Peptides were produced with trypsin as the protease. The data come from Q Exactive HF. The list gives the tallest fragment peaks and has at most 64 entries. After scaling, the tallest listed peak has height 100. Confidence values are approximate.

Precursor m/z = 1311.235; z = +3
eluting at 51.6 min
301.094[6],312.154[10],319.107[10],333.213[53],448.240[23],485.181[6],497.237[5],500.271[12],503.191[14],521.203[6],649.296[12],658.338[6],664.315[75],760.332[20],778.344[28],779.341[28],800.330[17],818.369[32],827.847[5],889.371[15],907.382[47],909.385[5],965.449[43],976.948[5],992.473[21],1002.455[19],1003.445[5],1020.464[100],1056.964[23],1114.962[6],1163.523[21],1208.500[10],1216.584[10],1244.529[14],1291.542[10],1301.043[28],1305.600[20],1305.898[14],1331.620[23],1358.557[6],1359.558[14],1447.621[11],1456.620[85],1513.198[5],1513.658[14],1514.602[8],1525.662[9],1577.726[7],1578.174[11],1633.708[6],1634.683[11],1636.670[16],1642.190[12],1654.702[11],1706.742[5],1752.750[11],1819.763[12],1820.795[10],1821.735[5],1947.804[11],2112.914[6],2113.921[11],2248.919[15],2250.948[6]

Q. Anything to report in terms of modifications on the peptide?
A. Yes, the peptide is modified: carbamidomethylation on C3, carbamidomethylation on C18 and carbamidomethylation on C23.

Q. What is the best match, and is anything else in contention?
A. TTC[+57.0215]GTKEEIPVDNAGMDC[+57.0215]SIVQC[+57.0215]REDSVDSEDSVK
Estimated confidence: near certain, 99%

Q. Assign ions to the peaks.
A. 1020.464: b9, 1456.620: y26(2+), 664.315: y6, 333.213: y3, 907.382: b8, 965.449: y9, 779.341: y7, 778.344: b7, 1301.043: y23(2+), 1331.620: b12, 1056.964: y18(2+), 448.240: y4, 992.473: a9, 760.332: b7-H2O, 1002.455: b9-H2O, 1636.670: y14-NH3, 889.371: b8-H2O, 503.191: b5-H2O, 500.271: int(KEEI), 649.296: b6, 1819.763: b17, 1642.190: y29(2+), 1447.621: y26-H2O(2+), 1752.750: y15, 2113.921: y18+i, 1634.683: b29(2+), 1208.500: y21(2+), 319.107: int(TC[+57.0215]G), 312.154: int(PVD), 1216.584: b11, 2112.914: y18, 301.094: int(TC[+57.0215]G-H2O), 521.203: b5, 1633.708: y29-NH3(2+), 1358.557: y24(2+), 497.237: int(PVDNA), 1003.445: b9-NH3, 976.948: y17(2+)

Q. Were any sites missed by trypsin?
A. 2 altogether: after K6 and R24.

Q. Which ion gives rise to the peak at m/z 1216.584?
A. Peak at m/z 1216.584, assigned b11: the first 11 residues (TTCGTKEEIPV), charge 1+.

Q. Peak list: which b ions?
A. b5, b6, b7, b8, b9, b11, b12, b17 and b29.